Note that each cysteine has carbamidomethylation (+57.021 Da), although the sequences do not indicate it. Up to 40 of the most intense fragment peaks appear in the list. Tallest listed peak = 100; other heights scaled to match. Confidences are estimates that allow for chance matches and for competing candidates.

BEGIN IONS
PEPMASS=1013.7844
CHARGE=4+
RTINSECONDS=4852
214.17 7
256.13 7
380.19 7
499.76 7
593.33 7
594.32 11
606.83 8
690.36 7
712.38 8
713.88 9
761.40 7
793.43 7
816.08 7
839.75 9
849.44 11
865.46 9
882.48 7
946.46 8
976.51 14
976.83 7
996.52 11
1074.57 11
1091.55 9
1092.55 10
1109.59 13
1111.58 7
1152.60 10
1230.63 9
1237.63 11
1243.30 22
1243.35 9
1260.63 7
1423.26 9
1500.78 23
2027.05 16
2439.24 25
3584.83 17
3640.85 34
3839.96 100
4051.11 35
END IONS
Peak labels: 3839.96 -> y35+ | 2439.24 -> y22+ | 1500.78 -> b14+ | 1109.59 -> y9+ | 849.44 -> y7+ | 996.52 -> y8+ | 1092.55 -> y9-NH3+ | 593.33 -> y5+ | 761.40 -> b7+
Sequences that fit:
  IVLSGQYARPTDAQINAATSQTQKDALTLFQQAFDLK: about even, 60%

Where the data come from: Biological source: Flavobacterium johnsoniae. The sample was digested using trypsin. Tandem mass spectra were obtained on timsTOF Pro.